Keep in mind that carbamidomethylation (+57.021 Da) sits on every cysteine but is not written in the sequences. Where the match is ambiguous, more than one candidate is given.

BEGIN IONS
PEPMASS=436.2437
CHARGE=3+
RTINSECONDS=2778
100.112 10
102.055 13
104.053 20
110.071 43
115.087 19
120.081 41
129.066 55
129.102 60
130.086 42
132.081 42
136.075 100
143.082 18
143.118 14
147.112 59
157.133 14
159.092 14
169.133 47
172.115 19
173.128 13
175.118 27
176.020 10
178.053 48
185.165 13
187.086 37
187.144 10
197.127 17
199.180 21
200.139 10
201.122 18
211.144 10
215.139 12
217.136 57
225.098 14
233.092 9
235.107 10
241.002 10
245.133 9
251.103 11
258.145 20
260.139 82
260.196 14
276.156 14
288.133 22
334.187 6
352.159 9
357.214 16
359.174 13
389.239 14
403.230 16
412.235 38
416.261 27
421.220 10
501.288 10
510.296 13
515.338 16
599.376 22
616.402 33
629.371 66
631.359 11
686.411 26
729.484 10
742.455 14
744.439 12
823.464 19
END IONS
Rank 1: TWPVHSPIIEK
How sure: 99%
Modified residues: none
Mass error: +0.9 ppm
Intensity explained: 36%
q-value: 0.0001
Annotated peaks: 102.055 [E immonium], 110.071 [H immonium], 129.102 [y1-H2O], 130.086 [y1-NH3], 147.112 [y1], 159.092 [W immonium], 258.145 [y2-H2O], 260.139 [a2], 276.156 [y2], 288.133 [b2], 334.187 [internal PVH], 389.239 [y3], 403.230 [y7-H2O++], 412.235 [y7++], 421.220 [internal PVHS], 501.288 [y9-H2O++], 510.296 [y9++], 599.376 [y5], 631.359 [internal PVHSPI], 686.411 [y6], 823.464 [y7]

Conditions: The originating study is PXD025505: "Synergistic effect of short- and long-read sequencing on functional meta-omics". The study compares short-read, long-read and hybrid metagenomic assemblies for gene and protein prediction. For one human fecal sample from a healthy volunteer, metatranscriptomic and metaproteomic data were used to check the metagenome-based protein predictions. The single metaproteomic run is searched against the predicted protein databases. Proteins co-extracted from frozen feces (Qiagen AllPrep, APP buffer precipitation); 1 µg run into one SDS gel band, in-gel reduction, alkylation and trypsin digestion; nanoLC-MS/MS with a 120 min gradient on a Q Exactive HF, data-dependent top-10. Sample conditions: organism: human gut metagenome; material: feces; clinical group: healthy; extract: protein fraction from sequential DNA/RNA/protein extraction, in-gel tryptic digest. Protein cleavage by trypsin. MS used: Q Exactive HF.